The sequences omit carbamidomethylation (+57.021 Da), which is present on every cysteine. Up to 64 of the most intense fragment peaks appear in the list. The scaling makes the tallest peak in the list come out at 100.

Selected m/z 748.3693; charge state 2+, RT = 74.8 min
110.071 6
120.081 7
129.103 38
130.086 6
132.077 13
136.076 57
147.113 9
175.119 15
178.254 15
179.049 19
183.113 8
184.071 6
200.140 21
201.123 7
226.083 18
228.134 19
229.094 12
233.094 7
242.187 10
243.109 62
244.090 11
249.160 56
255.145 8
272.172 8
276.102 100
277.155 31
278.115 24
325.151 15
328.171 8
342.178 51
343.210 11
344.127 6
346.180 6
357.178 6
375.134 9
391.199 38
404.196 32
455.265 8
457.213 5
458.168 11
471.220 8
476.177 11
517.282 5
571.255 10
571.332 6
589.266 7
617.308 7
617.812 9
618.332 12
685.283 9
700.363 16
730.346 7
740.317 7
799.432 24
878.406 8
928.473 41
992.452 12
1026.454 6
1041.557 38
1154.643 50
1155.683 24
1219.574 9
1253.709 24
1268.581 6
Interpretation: IYNLNEMTLKPC 99%
Modified residues: only the fixed ones
Elemental formula: C65H106N16O20S2
Calculated mass: 1494.7211 Da
Bond coverage: 9 of 11
Precursor neutral mass: 1494.724 Da
Peptide ends: one end was not made by the enzyme
Matched peaks: 136.08 (imm. Y); 179.05 (y1); 249.16 (a2); 276.10 (y2); 277.16 (b2); 328.17 (int MTL-H2O); 342.18 (int NLN); 346.18 (int MTL); 357.18 (int LNE); 375.13 (int NEM); 391.20 (b3); 404.20 (y3); 471.22 (int NLNE); 517.28 (y4); 618.33 (b5); 730.35 (b6-NH3); 878.41 (b7); 992.45 (y8); 1219.57 (y10)

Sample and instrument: Derived from Moorella thermoacetica ATCC 39073. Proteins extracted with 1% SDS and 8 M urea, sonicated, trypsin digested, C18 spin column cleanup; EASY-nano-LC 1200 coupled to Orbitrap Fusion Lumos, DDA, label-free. Sample conditions: strain: ATCC 39073. Digestion: trypsin. The instrument in this experiment was Orbitrap Fusion Lumos; ions were fragmented by HCD.